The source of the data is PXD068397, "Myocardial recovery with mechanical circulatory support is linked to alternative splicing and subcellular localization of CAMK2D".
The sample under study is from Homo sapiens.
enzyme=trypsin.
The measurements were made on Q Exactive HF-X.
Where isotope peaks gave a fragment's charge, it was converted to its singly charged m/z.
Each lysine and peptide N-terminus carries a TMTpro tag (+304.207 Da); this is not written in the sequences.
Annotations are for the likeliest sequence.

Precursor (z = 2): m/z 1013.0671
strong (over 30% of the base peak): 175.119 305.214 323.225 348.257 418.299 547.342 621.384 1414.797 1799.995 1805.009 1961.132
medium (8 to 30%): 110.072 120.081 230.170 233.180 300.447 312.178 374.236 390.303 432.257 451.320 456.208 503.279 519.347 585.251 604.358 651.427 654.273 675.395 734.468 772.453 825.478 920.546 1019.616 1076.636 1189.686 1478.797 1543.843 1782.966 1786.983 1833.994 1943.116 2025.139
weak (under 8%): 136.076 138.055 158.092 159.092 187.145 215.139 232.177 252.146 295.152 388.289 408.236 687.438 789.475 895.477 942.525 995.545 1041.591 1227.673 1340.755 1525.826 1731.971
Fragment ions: immonium H = 110.072, y1-NH3 = 158.092, immonium W = 159.092, y1 = 175.119, y2-NH3 = 295.152, intact tag = 305.214, y2 = 312.178, a1 = 390.303, y3-NH3 = 408.236, b1 = 418.299, a2 = 519.347, b2 = 547.342, y5-NH3 = 604.358, y5 = 621.384, y6 = 734.468, b4 = 772.453, y7 = 920.546, b6-CH4SO = 942.525, y8 = 1019.616, b7-CH4SO = 1041.591, y10-CH4SO = 1189.686, b8-CH4SO = 1227.673, b9-CH4SO = 1340.755, y12-CH4SO = 1414.797, y12 = 1478.797, y13-CH4SO = 1543.843, b13-NH3 = 1833.994, prec = 2025.139
Sequence: LEPQSM[Oxidation]VWLPVLHR
Confidence in the match: secure
Modified residues: oxidation on M6 | Theoretical neutral mass: 2024.1202 Da | Bond coverage: 9 of 13 | Order not fixed by the main ion series: P3-Q4, S5-M6, P10-L12